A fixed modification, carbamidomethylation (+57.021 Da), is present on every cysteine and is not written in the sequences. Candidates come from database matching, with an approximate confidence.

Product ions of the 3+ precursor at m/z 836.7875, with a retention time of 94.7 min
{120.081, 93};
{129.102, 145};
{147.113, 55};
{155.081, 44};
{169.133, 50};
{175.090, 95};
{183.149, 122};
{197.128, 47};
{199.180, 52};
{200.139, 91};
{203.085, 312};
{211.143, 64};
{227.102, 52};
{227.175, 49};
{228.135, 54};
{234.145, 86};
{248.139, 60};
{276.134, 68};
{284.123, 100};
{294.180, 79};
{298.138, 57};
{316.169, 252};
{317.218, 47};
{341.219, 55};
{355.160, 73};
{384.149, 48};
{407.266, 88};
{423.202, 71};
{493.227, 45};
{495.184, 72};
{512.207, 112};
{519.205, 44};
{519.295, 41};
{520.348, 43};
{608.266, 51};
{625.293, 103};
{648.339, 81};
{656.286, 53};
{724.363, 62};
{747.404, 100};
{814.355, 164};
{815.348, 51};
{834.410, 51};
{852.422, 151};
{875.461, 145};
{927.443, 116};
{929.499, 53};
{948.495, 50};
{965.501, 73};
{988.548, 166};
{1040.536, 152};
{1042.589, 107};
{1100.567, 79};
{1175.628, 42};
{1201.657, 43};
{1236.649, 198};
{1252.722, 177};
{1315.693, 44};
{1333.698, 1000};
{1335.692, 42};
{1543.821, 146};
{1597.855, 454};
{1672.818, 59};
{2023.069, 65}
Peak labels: 147.113 y1+ +K, 234.145 y2+ +S, 175.090 y3++ +D, 493.227 y5+ +GS, 656.286 y6+ +Y, 814.355 y8+ +GT, 927.443 y9+ +L, 1040.536 y10+ +L, 1236.649 y12+ +PV, 1333.698 y13+ +P, 1543.821 y15+ +PL, 228.135 b2+ +QV, 341.219 b3+ +L, 724.363 b7+, 852.422 b8+ +Q, 965.501 b9+ +I, 129.102 y1-H2O+, 1315.693 y13-H2O+, 834.410 b8-H2O+, 200.139 a2+, 169.133 int(PV-CO), 183.149 int(LP-CO), 197.128 int(PV), 199.180 int(LL-CO), 211.143 int(LP), 227.175 int(LL), 294.180 int(PPV), 384.149 int(PDGN), 407.266 int(LPPV), 512.207 int(PDGNQ), 520.348 int(PPVLL), 625.293 int(PDGNQI)
Assignment: QVLPDGNQIPLPPVLLGTYGSDSK, probability 0.99
Modifications: none
Theoretical neutral mass: 2507.3272 Da
Intensity explained: 54%
Backbone bonds with an ion: 15 of 23
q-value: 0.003
Observed mass: 2507.341 Da
Stretches of unproven order: Q1-V2, P4-N7, P10-L11, P13-V14, G17-T18, G20-S21

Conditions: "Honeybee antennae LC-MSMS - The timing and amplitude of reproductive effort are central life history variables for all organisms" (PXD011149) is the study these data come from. The biological material was derived from Apis mellifera. The protease used was trypsin. Analysis was carried out on Q Exactive.